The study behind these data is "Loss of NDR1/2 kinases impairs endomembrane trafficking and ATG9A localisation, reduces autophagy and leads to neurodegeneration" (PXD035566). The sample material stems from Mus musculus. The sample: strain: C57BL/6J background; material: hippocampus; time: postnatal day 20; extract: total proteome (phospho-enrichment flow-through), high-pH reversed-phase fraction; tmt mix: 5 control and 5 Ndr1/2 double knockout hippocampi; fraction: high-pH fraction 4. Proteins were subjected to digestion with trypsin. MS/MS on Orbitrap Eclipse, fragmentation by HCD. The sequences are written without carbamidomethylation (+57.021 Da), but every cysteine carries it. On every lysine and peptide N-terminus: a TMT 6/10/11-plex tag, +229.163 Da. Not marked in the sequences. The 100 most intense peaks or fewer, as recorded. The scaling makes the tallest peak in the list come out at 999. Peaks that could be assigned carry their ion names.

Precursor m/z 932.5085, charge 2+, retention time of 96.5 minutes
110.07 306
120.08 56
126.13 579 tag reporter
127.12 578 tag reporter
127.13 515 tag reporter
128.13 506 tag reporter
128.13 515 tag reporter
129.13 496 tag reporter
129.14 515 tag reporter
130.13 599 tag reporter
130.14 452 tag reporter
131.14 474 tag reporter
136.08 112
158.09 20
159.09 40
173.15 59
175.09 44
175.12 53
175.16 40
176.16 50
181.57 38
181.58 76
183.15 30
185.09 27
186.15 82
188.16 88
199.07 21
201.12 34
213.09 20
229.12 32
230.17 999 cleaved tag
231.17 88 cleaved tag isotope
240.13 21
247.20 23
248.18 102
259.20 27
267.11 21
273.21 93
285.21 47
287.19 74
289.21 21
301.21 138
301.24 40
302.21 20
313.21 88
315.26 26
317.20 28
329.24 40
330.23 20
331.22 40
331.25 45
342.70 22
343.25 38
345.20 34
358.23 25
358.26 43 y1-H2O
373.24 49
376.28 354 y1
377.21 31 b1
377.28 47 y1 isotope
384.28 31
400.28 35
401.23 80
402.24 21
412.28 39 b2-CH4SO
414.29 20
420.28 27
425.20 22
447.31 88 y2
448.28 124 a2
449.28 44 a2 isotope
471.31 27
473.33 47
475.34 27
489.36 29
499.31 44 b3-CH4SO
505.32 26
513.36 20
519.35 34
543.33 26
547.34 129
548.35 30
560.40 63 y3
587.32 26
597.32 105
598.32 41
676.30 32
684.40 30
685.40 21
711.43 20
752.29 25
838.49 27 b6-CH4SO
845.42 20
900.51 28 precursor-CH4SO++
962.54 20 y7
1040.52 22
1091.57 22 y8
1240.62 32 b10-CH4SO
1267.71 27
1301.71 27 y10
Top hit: M[Oxidation]VSPIESAEDLAK (confidence 90%)
PTMs: oxidation on M1 | Chemical formula: C75[13C]8H140N16[15N]2O27S | Mass error: -2.2 ppm | Share of listed intensity explained: 69% | Backbone bonds with an ion: 7 of 12 | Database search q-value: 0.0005 | Observed mass: 1863.002 Da | Order not shown by the fragments: V2-S3, P4-I5, S7-D10